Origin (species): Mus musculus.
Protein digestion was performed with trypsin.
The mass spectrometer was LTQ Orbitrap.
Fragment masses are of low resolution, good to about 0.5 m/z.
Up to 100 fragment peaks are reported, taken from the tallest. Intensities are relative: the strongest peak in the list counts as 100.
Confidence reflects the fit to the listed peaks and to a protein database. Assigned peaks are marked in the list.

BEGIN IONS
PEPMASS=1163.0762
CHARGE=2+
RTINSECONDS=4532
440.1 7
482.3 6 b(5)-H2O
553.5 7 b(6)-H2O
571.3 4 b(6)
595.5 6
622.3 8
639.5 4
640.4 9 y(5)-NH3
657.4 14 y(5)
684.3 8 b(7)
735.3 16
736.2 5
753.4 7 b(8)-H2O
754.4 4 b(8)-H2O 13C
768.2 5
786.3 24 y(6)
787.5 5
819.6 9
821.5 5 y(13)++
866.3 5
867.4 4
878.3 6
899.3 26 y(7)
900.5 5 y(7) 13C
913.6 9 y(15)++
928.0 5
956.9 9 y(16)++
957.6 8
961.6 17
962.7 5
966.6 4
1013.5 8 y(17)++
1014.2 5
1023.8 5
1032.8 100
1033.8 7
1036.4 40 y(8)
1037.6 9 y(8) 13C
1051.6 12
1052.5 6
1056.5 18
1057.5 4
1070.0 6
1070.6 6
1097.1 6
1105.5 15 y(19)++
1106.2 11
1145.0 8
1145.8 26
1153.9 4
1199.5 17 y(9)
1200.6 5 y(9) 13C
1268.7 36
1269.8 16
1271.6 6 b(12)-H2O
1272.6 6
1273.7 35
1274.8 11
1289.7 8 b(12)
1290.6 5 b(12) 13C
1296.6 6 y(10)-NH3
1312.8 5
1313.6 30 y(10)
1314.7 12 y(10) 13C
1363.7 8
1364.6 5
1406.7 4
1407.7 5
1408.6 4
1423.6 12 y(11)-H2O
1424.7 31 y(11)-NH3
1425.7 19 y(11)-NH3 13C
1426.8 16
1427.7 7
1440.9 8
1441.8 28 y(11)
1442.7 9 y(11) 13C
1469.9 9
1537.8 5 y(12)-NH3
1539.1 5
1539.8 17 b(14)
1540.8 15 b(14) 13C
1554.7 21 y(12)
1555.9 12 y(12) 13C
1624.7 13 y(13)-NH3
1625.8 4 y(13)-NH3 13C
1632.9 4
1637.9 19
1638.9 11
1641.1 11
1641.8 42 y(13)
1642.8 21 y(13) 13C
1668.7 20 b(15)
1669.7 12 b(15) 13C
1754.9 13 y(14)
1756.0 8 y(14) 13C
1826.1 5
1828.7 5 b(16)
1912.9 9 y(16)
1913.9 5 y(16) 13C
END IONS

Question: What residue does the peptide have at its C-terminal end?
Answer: Lysine (K).

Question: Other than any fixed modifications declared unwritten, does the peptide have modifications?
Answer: Yes, namely carbamidomethylation on C16 and a heavy SILAC label on K20.

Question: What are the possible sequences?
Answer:
1. DALLSALSIQNYHLEC(cam)NETK(+6) | 99%